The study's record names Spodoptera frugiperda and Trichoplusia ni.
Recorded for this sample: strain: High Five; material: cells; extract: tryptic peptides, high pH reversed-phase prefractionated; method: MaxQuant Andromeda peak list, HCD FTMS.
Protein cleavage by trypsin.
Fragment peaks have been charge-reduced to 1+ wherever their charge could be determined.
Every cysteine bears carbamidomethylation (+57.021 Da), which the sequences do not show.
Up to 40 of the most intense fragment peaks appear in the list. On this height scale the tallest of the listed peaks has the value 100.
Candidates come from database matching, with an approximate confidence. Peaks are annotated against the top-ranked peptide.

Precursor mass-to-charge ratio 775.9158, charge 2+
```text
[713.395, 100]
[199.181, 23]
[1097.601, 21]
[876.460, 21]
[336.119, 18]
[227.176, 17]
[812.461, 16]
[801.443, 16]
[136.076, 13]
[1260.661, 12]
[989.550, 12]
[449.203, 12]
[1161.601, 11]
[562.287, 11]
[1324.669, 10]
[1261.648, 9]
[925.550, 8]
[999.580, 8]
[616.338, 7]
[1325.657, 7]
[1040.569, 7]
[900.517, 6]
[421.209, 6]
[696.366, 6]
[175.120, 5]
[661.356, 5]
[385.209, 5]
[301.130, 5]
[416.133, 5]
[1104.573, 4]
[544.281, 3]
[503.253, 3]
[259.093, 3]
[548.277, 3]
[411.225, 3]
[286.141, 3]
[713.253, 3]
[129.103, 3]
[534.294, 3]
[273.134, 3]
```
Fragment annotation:
y7-CH4SO+: 713.40
a2+: 199.18
y11-CH4SO+: 1097.60
y8+: 876.46
YGD internal: 336.12
b2+: 227.18
y8-CH4SO+: 812.46
Y immonium: 136.08
y12-CH4SO+: 1260.66
y9+: 989.55
LYGD internal: 449.20
y11+: 1161.60
b5+: 562.29
y12+: 1324.67
y9-CH4SO+: 925.55
y10-CH4SO+: 1040.57
y1+: 175.12
GDLV internal: 385.21
y10+: 1104.57
b5-H2O+: 544.28
GDL internal: 286.14
a5+: 534.29
ID: LLYGDLVPSTGM(+15.99)IR, probability 90%
Mods: oxidation on M12
Theoretical neutral mass: 1549.8174 Da
Explained intensity: 77%
Observed mass: 1549.817 Da